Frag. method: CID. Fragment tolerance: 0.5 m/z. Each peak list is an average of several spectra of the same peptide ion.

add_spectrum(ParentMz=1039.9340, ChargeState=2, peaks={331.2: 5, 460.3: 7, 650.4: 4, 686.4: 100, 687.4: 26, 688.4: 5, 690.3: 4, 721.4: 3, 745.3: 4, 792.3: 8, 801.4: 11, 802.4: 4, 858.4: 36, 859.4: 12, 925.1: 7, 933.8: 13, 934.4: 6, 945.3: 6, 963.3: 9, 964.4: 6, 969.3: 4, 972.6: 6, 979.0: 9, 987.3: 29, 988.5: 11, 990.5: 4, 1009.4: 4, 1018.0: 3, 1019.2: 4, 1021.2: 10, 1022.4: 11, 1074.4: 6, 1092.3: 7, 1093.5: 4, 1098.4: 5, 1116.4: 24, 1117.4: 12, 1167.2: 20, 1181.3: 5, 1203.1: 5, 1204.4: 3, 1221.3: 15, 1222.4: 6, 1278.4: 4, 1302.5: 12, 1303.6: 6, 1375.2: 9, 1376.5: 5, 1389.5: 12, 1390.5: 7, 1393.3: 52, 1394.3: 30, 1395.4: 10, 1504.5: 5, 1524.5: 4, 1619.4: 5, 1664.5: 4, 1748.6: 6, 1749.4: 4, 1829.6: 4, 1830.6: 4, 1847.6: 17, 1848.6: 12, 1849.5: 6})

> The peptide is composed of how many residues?
Number of residues: 18.

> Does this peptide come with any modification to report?
Yes. On the peptide: carbamidomethylation on C5.

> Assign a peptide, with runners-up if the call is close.
  VLSDC(cam)DSWEEGDPEEVGR, probability 0.99

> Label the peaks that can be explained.
331.2	y3
460.3	y4
686.4	y6
801.4	y7
858.4	y8
987.3	y9
1116.4	y10
1302.5	y11
1389.5	y12
1504.5	y13
1664.5	y14
933.8	y16^2+
990.5	y17^2+
690.3	b6
963.3	b8
1092.3	b9
1221.3	b10
1278.4	b11
1393.3	b12
1619.4	b14
1748.6	b15
1847.6	b16
969.3	y9-H2O
1098.4	y10-H2O
945.3	b8-H2O
1074.4	b9-H2O
1829.6	b16-H2O
687.4	y6 iso1
802.4	y7 iso1
859.4	y8 iso1
964.4	b8 iso1
1093.5	b9 iso1
1117.4	y10 iso1
1222.4	b10 iso1
1303.6	y11 iso1
1390.5	y12 iso1
1394.3	b12 iso1
1749.4	b15 iso1
1830.6	b16-H2O iso1
1848.6	b16 iso1